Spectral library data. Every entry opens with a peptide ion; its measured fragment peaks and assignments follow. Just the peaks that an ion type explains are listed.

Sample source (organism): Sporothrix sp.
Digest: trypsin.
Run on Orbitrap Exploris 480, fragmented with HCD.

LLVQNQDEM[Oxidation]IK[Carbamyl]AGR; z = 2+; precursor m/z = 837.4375
175.119 = 505 <y1>
199.181 = 579 <a2>
227.176 = 1000 <b2>
232.141 = 390 <y2>
303.177 = 496 <y3>
341.218 = 202 <internal LVQ>
474.278 = 278 <y4>
794.409 = 204 <b7-NH3>
978.456 = 236 <y8>
1156.567 = 203 <y10-CH4SO>
Est. probability: 90%